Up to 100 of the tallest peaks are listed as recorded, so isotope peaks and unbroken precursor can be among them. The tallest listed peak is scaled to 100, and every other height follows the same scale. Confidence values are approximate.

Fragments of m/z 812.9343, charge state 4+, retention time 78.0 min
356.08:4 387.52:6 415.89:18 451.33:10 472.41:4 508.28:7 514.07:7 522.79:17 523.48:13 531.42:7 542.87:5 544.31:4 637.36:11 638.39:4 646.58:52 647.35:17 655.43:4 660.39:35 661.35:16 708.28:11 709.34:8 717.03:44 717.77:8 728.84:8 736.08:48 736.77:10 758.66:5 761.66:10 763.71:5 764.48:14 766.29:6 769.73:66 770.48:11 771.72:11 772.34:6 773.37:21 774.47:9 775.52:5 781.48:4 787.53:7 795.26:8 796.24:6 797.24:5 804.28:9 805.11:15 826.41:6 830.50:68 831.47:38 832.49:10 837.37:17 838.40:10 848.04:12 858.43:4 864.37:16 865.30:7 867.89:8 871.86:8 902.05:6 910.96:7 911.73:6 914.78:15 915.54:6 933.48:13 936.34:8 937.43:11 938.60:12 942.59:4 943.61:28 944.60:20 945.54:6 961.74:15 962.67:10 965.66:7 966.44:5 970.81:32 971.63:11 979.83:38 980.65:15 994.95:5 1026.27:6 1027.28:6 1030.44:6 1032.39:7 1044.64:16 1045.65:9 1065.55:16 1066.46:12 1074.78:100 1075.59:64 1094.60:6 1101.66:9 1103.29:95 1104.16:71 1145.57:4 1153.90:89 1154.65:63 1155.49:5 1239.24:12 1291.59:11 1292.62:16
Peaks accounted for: 508.28 -> y4; 637.36 -> y5 +E; 708.28 -> y6 +A; 837.37 -> y7 +E; 936.34 -> y8 +V; 1065.55 -> y9 +E; 1291.59 -> y11 +PE; 646.58 -> y11++; 864.37 -> y15++; 961.74 -> y17++ +GH; 1074.78 -> y19++ +PE; 717.03 -> y19+++; 1103.29 -> y20++ +G; 736.08 -> y20+++; 1153.90 -> y21++ +T; 769.73 -> y21+++; 531.42 -> b2 +(tmtpro)-LL; 660.39 -> b3 +E; 773.37 -> b4 +L; 830.50 -> b5 +G; 943.61 -> b6 +I; 1044.64 -> b7 +T; 1101.66 -> b8 +G; 761.66 -> b12++; 910.96 -> b15++ +VLS; 979.83 -> b16++ +H; 848.04 -> b21+++; 914.78 -> b23+++ +AE; 638.39 -> y5 13C; 661.35 -> b3 13C; 774.47 -> b4 13C; 831.47 -> b5 13C; 838.40 -> y7 13C; 944.60 -> b6 13C; 1045.65 -> b7 13C; 1066.46 -> y9 13C
Proposed peptides:
#1 (tmtpro)-LLELGITGPEGHVLSHPEEVEAEAVYR [0.99]
Mods: a TMTpro tag on the N-terminus
Formula: C139[13C]7H231N35[15N]2O46
Mass error: +1.0 ppm
Bonds covered: 17 of 26
Neutral mass: 3247.708 Da

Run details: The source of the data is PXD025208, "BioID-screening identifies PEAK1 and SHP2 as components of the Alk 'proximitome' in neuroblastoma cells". This sample is of Homo sapiens origin. The sample: strain: neuroblastoma cell line expressing inducible ALK-BirA*; material: cells; extract: streptavidin pull-down of biotinylated proteins. Proteins were proteolysed with trypsin. Mass spectrometer Orbitrap Fusion Lumos, fragmentation CID. MS2 resolution: low (0.5 m/z tolerance).